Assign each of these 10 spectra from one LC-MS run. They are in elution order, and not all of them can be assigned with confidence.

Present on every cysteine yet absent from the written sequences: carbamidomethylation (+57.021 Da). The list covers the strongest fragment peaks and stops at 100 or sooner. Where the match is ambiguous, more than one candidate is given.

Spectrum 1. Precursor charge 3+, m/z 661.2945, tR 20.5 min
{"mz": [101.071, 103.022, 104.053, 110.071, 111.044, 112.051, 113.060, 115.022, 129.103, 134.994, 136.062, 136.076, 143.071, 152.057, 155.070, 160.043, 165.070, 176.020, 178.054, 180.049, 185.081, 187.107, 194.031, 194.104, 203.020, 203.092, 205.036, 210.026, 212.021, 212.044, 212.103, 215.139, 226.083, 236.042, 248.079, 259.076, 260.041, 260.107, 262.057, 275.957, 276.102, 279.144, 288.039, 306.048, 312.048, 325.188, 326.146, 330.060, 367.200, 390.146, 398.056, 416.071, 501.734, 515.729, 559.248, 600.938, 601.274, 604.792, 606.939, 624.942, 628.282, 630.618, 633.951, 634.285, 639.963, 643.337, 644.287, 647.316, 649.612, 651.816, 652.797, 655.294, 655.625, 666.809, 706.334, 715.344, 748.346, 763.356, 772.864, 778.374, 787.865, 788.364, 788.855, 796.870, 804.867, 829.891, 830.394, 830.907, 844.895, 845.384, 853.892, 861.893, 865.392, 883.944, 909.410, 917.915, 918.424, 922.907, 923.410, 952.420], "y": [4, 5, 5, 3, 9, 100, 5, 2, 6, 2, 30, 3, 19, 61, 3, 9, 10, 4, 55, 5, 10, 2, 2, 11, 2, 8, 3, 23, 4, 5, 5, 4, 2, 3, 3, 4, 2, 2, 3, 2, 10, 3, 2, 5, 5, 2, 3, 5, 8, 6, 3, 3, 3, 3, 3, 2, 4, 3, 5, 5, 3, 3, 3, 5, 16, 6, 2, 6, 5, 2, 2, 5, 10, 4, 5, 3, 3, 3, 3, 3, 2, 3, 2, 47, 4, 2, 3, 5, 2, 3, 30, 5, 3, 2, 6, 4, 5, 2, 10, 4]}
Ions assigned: imm Q (101.071) | imm M (104.053) | imm H (110.071) | imm Y (136.076) | b2-CH4SO (212.103) | b2-NH3 (259.076) | b2 (276.102) | b3-CH4SO (326.146) | b3 (390.146) | b8^2+ (515.729) | b9^2+ (559.248) | prec-CH4SO^3+ (639.963) | y5 (647.316) | prec-H2O^3+ (655.294) | prec-NH3^3+ (655.625) | y11^2+ (666.809) | y12^2+ (748.346) | y13-H2O^2+ (787.865) | y13-NH3^2+ (788.364) | y13^2+ (796.870) | y14-H2O^2+ (844.895) | y14-NH3^2+ (845.384) | y14^2+ (853.892) | y7 (865.392) | y15-NH3^2+ (909.410) | y15^2+ (917.915) | y15^2+ isotope (918.424) | y8 (952.420)
First choice: M[+15.9949]QNPYSRHSSMPRPDY
How sure: 0.99
PTMs: oxidation on M1 | Source protein: Mucin-13 (MUC13, Q9H3R2)

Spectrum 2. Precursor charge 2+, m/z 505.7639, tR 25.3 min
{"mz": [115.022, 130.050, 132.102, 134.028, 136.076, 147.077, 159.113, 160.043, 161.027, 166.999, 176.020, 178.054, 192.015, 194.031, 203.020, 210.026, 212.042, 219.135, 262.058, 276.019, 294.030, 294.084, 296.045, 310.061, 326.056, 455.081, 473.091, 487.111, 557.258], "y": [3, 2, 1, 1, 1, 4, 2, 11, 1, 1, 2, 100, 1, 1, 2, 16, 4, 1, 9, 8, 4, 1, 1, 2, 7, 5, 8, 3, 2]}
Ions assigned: y1-NH3 (130.050) | y1 (147.077) | b6 (557.258)
First choice: SPAAETPPLQ
How sure: 0.60
Alternative assignments: something else (prob. 0.40)

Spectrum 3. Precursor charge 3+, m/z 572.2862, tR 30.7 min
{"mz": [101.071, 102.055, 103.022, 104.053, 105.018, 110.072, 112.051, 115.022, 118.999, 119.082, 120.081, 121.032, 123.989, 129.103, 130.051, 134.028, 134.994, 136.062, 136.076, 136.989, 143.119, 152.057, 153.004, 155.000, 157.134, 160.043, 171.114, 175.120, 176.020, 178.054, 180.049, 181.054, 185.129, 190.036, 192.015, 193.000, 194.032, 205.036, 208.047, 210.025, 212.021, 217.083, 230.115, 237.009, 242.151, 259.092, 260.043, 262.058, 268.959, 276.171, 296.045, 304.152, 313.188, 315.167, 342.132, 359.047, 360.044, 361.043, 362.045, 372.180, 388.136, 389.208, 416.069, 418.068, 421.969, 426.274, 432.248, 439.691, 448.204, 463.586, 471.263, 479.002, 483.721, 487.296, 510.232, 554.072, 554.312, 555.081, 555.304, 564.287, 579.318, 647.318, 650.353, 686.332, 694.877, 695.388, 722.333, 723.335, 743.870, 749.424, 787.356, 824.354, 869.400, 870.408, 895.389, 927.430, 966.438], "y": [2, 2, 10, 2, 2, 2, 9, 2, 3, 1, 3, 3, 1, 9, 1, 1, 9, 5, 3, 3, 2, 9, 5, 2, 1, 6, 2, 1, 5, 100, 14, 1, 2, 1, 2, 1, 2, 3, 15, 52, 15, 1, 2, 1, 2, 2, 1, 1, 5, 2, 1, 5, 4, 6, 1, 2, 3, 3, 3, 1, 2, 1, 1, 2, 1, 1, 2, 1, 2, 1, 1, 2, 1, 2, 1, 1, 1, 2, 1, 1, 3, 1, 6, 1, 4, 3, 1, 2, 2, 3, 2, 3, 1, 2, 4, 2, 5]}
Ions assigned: imm Q (101.071) | imm E (102.055) | imm H (110.072) | imm F (120.081) | y3 (304.152) | y4 (432.248) | b9-NH3^2+ (439.691) | b9^2+ (448.204) | b10^2+ (483.721) | b5 (510.232) | y5 (579.318) | y6 (650.353) | y7 (749.424) | b8 (824.354) | b9 (895.389) | b10 (966.438)
First choice: GSHLDQGEAAVAFKPTS
How sure: 0.90
PTMs: none | Source protein: Epidermal growth factor receptor kinase substrate 8 (EPS8, Q12929)

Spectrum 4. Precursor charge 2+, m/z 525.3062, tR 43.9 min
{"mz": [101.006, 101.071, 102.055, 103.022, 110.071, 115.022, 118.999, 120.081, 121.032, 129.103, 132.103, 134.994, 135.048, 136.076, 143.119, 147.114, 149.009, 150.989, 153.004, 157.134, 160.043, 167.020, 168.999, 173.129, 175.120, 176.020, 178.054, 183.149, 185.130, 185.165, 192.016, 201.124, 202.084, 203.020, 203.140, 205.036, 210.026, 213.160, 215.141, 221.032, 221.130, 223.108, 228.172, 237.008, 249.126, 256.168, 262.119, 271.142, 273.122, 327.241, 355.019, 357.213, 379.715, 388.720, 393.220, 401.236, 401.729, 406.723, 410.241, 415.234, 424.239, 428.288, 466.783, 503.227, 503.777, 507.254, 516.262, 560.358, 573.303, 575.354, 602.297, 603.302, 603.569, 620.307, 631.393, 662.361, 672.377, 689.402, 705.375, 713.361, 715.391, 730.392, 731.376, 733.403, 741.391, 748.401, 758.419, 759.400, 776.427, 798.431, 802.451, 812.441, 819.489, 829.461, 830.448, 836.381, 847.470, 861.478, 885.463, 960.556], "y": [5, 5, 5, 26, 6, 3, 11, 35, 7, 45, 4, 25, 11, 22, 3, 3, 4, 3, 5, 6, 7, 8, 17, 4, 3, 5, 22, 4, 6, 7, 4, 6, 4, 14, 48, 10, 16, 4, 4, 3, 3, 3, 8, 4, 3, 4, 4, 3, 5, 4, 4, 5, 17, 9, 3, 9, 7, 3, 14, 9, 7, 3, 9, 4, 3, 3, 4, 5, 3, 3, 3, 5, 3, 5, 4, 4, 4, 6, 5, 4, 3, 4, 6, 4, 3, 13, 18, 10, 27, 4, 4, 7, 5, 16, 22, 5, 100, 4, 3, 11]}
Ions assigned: imm F (120.081) | y2-H2O (185.130) | y2 (203.140) | b2 (228.172) | y3-H2O (256.168) | int NSA (273.122) | b3 (327.241) | b7-H2O^2+ (379.715) | b7^2+ (388.720) | b8-H2O^2+ (415.234) | b8^2+ (424.239) | b4 (428.288) | b5 (575.354) | b6-NH3 (672.377) | b6 (689.402) | b7-H2O (758.419) | b7-NH3 (759.400) | b7 (776.427) | b8-H2O (829.461) | b8-NH3 (830.448) | b8 (847.470) | b9 (960.556)
First choice: VKVTFNSALA
How sure: 0.98
PTMs: none | Source protein: Integral membrane protein 2B (ITM2B, Q9Y287)

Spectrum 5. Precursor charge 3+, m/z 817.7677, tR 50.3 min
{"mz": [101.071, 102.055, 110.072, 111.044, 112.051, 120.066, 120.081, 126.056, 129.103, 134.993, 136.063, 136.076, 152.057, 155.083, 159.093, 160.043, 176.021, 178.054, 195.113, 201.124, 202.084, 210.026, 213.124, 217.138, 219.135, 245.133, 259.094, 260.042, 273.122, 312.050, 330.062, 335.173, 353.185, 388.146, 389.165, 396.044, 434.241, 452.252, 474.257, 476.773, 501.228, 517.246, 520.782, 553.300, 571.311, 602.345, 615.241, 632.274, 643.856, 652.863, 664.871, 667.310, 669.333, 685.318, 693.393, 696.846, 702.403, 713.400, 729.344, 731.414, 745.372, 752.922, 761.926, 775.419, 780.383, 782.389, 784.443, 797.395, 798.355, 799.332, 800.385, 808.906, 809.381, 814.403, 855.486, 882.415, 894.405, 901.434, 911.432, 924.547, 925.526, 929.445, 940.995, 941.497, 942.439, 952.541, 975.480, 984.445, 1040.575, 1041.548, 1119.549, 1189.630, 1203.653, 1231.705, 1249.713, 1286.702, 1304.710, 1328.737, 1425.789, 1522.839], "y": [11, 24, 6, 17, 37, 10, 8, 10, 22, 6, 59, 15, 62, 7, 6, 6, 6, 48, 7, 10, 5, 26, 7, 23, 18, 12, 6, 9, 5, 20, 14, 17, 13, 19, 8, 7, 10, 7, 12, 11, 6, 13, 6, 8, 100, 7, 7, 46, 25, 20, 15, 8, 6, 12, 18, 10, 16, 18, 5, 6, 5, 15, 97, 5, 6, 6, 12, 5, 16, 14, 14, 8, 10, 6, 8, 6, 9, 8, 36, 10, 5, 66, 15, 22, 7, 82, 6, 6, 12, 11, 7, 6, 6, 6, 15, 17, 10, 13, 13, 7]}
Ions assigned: y1-H2O (102.055) | y1 (120.066) | y2-H2O (201.124) | a2 (217.138) | y2 (219.135) | b2 (245.133) | int SNA (273.122) | int PPGT (353.185) | int SNAD (388.146) | int PAPAP (434.241) | int PPGTV (452.252) | y5 (474.257) | b5 (517.246) | y6-H2O (553.300) | y6 (571.311) | b6-NH3 (615.241) | b6 (632.274) | y14^2+ (664.871) | y15^2+ (713.400) | y16-H2O^2+ (752.922) | y16^2+ (761.926) | b8-H2O (798.355) | b8-NH3 (799.332) | b9-H2O (911.432) | b9 (929.445) | b19^2+ (940.995) | b19^2+ isotope (941.497) | y14 (1328.737) | y15 (1425.789) | y16 (1522.839)
First choice: MISNADPSIPPPPRAPAPAPPGTVT
How sure: 0.90
PTMs: none | Source protein: Epidermal growth factor receptor kinase substrate 8 (EPS8, Q12929)

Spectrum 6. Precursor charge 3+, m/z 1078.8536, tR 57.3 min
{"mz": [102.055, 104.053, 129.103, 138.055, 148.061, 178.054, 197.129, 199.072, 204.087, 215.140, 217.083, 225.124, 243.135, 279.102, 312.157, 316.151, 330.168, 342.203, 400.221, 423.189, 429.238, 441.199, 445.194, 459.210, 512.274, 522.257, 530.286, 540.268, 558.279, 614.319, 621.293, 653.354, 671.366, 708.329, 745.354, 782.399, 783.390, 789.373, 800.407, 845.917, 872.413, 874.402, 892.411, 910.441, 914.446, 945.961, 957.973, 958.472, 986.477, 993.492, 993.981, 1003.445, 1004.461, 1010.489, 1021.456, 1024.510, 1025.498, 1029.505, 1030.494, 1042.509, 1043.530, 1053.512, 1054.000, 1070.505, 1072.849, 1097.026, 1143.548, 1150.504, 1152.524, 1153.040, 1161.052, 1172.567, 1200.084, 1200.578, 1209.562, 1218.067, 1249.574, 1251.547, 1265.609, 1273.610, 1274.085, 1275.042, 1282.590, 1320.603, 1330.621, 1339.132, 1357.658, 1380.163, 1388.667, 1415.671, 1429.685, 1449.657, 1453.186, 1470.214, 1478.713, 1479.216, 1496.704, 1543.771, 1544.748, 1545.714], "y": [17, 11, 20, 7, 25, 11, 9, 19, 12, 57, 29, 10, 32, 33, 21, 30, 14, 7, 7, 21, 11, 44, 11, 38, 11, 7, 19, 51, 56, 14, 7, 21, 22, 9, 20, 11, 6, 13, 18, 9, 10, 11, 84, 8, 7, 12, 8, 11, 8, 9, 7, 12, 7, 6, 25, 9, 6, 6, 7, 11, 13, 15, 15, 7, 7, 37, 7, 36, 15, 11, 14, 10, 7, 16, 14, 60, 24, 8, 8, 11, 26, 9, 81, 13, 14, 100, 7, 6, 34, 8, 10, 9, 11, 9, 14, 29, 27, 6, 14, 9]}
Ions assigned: no ion series assigned
First choice: no confident match

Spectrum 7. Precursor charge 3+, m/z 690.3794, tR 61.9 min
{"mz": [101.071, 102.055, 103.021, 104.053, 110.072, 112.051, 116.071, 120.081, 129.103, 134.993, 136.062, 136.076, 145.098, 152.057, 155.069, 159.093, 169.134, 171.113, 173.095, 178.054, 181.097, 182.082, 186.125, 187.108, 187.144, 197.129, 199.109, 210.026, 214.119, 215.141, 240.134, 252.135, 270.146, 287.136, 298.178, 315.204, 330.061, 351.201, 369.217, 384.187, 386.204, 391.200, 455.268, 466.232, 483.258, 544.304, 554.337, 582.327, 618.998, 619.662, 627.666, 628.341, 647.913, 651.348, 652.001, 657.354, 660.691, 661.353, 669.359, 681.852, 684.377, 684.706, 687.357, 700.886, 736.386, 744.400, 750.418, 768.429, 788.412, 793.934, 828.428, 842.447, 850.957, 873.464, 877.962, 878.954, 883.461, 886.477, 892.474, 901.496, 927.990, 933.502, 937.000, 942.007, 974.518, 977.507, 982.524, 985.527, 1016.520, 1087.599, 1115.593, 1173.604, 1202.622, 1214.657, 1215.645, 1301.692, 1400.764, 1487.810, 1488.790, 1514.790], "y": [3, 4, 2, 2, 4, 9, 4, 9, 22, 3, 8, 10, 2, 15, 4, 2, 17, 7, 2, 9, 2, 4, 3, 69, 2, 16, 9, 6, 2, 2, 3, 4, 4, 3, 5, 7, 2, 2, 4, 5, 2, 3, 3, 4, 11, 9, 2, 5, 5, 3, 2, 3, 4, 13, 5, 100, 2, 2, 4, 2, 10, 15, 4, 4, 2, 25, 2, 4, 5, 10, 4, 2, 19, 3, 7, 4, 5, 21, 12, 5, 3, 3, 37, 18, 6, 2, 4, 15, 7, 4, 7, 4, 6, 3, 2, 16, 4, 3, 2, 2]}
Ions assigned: imm E (102.055) | a2 (169.134) | int PT-CO (171.113) | int PT-H2O (181.097) | int NV-CO (186.125) | y2 (187.108) | int LT-CO (187.144) | b2 (197.129) | int PT (199.109) | int NV (214.119) | int LT (215.141) | int PTA-H2O (252.135) | int PTA (270.146) | int TAN (287.136) | b3 (298.178) | y3 (315.204) | b4-H2O (351.201) | b4 (369.217) | int PTAN (384.187) | int TANV (386.204) | b5-NH3 (466.232) | b5 (483.258) | y9^2+ (544.304) | b6 (582.327) | y11^2+ (651.348) | y18^3+ (657.354) | b7 (669.359) | prec-H2O^3+ (684.377) | prec-NH3^3+ (684.706) | y12^2+ (700.886) | y13^2+ (744.400) | b8-H2O (750.418) | b8 (768.429) | y14^2+ (793.934) | y15-NH3^2+ (842.447) | y15^2+ (850.957) | y7 (873.464) | b16^2+ (877.962) | y16^2+ (886.477) | y17-H2O^2+ (927.990) | b17-NH3^2+ (933.502) | y17^2+ (937.000) | b17^2+ (942.007) | y8 (974.518) | b10 (982.524) | y18^2+ (985.527) | y9 (1087.599) | y10 (1202.622) | y11 (1301.692) | y12 (1400.764)
First choice: VPTANVSVVDLTCRLEKPA
How sure: 0.99
PTMs: only the fixed ones | Source protein: Glyceraldehyde-3-phosphate dehydrogenase (GAPDH, P04406)

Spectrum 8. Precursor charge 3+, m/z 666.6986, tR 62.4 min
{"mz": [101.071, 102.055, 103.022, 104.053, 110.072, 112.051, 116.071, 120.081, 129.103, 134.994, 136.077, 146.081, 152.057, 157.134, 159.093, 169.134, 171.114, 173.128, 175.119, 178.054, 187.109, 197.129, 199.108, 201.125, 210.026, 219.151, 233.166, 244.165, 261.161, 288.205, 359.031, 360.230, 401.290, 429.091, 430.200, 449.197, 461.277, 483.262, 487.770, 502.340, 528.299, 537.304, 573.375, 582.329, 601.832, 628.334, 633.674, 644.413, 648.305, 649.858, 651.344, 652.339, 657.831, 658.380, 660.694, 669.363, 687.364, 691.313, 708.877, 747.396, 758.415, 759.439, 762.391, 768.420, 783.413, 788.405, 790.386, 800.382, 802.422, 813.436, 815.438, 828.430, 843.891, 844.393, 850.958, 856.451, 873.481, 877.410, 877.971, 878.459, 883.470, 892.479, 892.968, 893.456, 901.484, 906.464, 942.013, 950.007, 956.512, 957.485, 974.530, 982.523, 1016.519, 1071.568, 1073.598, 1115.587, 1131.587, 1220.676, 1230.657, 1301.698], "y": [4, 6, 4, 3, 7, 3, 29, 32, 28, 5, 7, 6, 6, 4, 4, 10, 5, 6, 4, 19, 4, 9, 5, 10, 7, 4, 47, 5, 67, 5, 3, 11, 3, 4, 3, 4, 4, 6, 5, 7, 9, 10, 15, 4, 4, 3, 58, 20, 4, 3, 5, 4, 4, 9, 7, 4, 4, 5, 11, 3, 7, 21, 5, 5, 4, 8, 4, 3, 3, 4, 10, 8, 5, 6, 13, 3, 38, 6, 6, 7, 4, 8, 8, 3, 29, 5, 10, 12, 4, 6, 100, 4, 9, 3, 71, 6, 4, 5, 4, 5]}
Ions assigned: imm E (102.055) | y1 (116.071) | a2 (169.134) | y3^2+ (187.109) | b2 (197.129) | y2 (244.165) | b5 (483.262) | b6 (582.329) | y17^3+ (633.674) | b7-H2O (651.344) | b7-NH3 (652.339) | prec-H2O^3+ (660.694) | b7 (669.363) | y12^2+ (708.877) | y13^2+ (758.415) | b8 (768.420) | y6 (802.422) | b15^2+ (813.436) | y14^2+ (815.438) | y15^2+ (850.958) | b16^2+ (877.971) | y16-H2O^2+ (892.479) | y16-NH3^2+ (892.968) | y16^2+ (901.484) | b17^2+ (942.013) | y17^2+ (950.007) | b10 (982.523) | y9 (1131.587) | y10 (1230.657)
First choice: VPTANVSVVDLTCRLEKP
How sure: 0.99
PTMs: only the fixed ones | Source protein: Glyceraldehyde-3-phosphate dehydrogenase (GAPDH, P04406)

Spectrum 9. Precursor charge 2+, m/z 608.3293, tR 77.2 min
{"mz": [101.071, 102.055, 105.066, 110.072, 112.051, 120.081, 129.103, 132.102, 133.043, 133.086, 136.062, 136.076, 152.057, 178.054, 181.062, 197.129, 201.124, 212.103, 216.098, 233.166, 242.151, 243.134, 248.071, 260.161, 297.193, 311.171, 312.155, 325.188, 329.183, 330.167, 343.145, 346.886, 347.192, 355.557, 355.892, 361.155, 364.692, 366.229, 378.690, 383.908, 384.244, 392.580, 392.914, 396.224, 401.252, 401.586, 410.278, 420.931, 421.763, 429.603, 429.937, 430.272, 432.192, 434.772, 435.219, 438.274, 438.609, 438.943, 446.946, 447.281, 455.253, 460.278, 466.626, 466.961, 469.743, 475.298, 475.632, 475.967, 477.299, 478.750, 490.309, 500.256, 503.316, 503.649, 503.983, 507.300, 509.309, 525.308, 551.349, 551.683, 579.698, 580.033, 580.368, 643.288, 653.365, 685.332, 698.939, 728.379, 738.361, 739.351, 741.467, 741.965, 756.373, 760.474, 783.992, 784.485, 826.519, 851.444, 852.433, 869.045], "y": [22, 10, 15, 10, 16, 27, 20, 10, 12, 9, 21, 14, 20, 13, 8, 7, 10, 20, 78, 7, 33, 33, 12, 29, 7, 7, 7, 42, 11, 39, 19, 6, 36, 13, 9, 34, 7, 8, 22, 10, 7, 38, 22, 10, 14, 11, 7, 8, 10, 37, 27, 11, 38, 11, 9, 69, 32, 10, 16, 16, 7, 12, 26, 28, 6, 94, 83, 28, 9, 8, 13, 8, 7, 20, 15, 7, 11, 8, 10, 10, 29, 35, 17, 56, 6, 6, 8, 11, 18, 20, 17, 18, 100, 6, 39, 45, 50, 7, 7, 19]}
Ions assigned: imm Q (101.071) | y1 (132.102) | a1 (133.043) | y2-H2O (242.151) | y2-NH3 (243.134) | b2 (248.071) | y2 (260.161) | int PNI (325.188) | y3-H2O (329.183) | y3-NH3 (330.167) | b3-H2O (343.145) | y3 (347.192) | b3 (361.155) | int LAPN (396.224) | b4 (432.192) | int PNII (438.274) | y4 (460.278) | int PNIIS (525.308) | b6 (643.288) | int PNIISQ (653.365) | a7 (728.379) | b7-H2O (738.361) | b7-NH3 (739.351) | b7 (756.373) | b8-H2O (851.444) | b8-NH3 (852.433)
First choice: CSLAPNIISQL
How sure: 0.99
PTMs: only the fixed ones | Source protein: Peroxiredoxin-5, mitochondrial (PRDX5, P30044)

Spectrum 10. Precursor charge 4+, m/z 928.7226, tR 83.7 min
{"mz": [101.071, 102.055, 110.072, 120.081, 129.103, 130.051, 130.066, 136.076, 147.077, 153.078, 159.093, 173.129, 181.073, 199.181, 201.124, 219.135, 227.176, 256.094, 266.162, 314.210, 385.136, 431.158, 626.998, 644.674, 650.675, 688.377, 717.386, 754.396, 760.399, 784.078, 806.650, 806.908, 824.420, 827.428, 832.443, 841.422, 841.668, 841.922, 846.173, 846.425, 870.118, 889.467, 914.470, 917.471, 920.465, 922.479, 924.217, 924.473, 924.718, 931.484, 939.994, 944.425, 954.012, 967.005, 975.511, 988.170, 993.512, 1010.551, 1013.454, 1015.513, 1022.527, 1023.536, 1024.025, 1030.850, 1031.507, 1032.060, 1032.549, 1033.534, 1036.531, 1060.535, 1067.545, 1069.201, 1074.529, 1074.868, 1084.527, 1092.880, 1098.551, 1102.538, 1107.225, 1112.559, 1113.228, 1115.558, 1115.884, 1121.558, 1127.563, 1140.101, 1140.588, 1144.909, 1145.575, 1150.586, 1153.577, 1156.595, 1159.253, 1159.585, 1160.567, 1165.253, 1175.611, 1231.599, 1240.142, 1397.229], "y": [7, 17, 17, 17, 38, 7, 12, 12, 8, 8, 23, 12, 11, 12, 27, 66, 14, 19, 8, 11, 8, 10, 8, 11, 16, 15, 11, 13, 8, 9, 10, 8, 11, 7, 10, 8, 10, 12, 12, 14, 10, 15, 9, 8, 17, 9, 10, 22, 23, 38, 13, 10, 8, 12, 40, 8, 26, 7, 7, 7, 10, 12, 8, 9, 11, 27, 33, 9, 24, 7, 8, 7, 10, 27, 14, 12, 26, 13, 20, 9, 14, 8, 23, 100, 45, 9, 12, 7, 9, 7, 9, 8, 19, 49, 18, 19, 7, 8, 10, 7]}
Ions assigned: no ion series assigned
First choice: no peptide assigned

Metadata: Source species: Homo sapiens. Experimental condition: genotype: PCSK2 knockout. The sample was digested using trypsin. Instrument for these spectra: Orbitrap Exploris 480.